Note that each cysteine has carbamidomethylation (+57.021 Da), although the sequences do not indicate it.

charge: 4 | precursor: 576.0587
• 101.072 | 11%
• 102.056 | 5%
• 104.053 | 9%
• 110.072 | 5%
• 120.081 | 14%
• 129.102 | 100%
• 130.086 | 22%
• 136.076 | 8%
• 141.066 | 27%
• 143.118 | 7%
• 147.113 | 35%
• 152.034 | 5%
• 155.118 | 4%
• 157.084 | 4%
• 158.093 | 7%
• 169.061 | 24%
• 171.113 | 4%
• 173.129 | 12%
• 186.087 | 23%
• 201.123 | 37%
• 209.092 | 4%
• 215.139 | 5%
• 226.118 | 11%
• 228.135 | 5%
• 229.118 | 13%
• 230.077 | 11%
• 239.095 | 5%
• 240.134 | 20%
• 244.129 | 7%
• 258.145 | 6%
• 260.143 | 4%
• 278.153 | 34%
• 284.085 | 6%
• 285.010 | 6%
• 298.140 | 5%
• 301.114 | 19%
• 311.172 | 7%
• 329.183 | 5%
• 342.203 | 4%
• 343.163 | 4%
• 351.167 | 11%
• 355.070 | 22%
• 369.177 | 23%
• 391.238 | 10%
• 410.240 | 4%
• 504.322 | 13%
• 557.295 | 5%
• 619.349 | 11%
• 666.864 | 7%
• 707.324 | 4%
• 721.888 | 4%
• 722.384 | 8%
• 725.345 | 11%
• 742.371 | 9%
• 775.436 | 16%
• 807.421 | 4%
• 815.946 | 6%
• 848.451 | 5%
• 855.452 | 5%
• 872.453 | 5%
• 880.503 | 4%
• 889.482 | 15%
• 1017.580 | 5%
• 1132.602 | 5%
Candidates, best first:
  ANDIEKAVQSLDKNGVDLLMK [confident]
Mods: none; Monoisotopic mass: 2300.2046 Da; Mass error: +0.5 ppm; Explained intensity: 75%; From protein: Actin-related protein 2/3 complex subunit 5 (ARPC5, O15511); Protein positions: 88-108; Observed mass: 2300.206 Da
Annotation:
147.113 → y1 +K
278.153 → y2 +M
391.238 → y3 +L
504.322 → y4 +L
619.349 → y5 +D
775.436 → y7 +GV
889.482 → y8 +N
1017.580 → y9 +K
1132.602 → y10 +D
666.864 → y12²⁺ +SL
815.946 → y15²⁺ +AVQ
186.087 → b2 +AN
301.114 → b3 +D
742.371 → b7
129.102 → y1-H2O
130.086 → y1-NH3
260.143 → y2-H2O
872.453 → y8-NH3
721.888 → y13-H2O²⁺
722.384 → y13-NH3²⁺
169.061 → b2-NH3
284.085 → b3-NH3
725.345 → b7-NH3
158.093 → a2
143.118 → internal AV-CO
171.113 → internal AV
173.129 → internal SL-CO
201.123 → internal SL
228.135 → internal VQ
229.118 → internal DI
230.077 → internal ND
240.134 → internal EK-H2O
244.129 → internal DK
258.145 → internal EK
311.172 → internal EKA-H2O
329.183 → internal EKA
342.203 → internal DLL
343.163 → internal NDI
101.072 → Q immonium
102.056 → E immonium
104.053 → M immonium

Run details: The sample was prepared from Homo sapiens. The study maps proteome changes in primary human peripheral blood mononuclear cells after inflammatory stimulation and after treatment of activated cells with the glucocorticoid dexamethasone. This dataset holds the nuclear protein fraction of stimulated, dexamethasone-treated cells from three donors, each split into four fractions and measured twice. Sample details: material: peripheral blood mononuclear cells; treatment: inflammatory stimulation plus dexamethasone; extract: nuclear proteins; method: Q Exactive LC-MS/MS. Proteins were proteolysed with trypsin. Note that fragmentation was by HCD.